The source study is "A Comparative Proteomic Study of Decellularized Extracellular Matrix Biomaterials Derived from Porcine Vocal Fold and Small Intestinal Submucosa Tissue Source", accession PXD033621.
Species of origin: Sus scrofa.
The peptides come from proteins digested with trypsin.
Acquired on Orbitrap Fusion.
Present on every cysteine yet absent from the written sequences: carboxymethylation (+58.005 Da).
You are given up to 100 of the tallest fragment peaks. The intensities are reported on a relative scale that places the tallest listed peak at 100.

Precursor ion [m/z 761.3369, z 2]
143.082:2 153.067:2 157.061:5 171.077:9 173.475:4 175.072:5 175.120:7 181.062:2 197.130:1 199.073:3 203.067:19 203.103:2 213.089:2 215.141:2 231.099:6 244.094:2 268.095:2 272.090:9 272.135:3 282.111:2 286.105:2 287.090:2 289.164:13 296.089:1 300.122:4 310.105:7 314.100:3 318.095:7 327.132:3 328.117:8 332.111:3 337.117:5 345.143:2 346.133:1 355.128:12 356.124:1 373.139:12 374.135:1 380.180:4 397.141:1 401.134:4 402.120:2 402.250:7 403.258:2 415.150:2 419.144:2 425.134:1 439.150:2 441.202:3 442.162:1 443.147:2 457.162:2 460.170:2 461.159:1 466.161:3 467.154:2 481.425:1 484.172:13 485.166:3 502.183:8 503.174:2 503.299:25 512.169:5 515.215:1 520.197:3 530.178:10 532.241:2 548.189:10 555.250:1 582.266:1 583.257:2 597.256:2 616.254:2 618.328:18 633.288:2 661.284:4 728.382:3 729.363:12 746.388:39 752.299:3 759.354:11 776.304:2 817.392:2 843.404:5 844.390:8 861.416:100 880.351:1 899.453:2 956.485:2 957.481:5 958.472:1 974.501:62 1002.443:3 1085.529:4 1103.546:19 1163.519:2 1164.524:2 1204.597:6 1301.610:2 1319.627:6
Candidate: SDS[+27.9949]TEIDQDTINR, highly likely
Calculated monoisotopic mass: 1520.6591 Da
Precursor error: +0.1 ppm
Share of listed intensity explained: 68%
Bonds covered: 11 of 12
Stretches of unproven order: S1-D2
Identified fragments:
y7	861.416
y8	974.501
y6	746.388
y4	503.299
y9	1103.546
b2	203.067
y5	618.328
y2	289.164
y6-NH3	729.363
b5-H2O	530.178
b5	548.189
y7-NH3	844.390
y1	175.120
b3	318.095
y3	402.250
y10	1204.597
y11	1319.627
internal TE	231.099
a2	175.072
y8-NH3	957.481
y7-H2O	843.404
y9-H2O	1085.529
b4-H2O	401.134
a5	520.197
y2-NH3	272.135
internal DS[+27.9949]T	332.111
internal DS[+27.9949]T-H2O	314.100
y6-H2O	728.382
internal QDT-H2O	327.132
internal DQ	244.094
internal QDT	345.143
y8-H2O	956.485
b4	419.144
y11-H2O	1301.610
b7	776.304
internal TI	215.141
internal TE-H2O	213.089
internal TE-CO	203.103
internal DQDT	460.170
internal DS[+27.9949]TE	461.159
internal TI-H2O	197.130